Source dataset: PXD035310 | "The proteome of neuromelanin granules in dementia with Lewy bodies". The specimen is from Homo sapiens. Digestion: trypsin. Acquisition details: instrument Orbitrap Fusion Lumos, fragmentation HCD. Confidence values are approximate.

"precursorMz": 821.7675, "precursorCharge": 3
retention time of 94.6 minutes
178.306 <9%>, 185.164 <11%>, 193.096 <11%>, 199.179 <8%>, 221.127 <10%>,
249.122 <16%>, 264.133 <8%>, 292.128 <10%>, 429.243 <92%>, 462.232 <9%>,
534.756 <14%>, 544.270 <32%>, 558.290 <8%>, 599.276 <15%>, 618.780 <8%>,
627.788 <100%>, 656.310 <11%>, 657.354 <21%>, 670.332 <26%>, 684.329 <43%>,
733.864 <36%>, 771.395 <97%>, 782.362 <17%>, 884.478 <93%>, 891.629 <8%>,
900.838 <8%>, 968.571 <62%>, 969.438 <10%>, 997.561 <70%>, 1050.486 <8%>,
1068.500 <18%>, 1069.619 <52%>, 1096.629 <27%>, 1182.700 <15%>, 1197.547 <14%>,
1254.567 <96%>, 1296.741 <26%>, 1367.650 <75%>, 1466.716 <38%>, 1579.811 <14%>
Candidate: YALNH[+57.0215]PDTVEGLVLINIDPNAK - 0.35; alternatively [+57.0215]-YALNHPDTVEGLVLINIDPNAK - 0.15; alternatively anything else - 0.50
Neutral mass: 2462.281 Da
Matched peaks for the leading candidate: 429.243 y4, 462.232 b4, 534.756 b9(2+), 544.270 y5, 599.276 b10(2+), 618.780 b11-H2O(2+), 627.788 b11(2+), 656.310 b5, 657.354 y6, 684.329 b12(2+), 733.864 b13(2+), 771.395 y7, 884.478 y8, 969.438 b8, 997.561 y9, 1050.486 b9-H2O, 1068.500 b9, 1096.629 y10, 1197.547 b10, 1254.567 b11, 1367.650 b12, 1466.716 b13, 1579.811 b14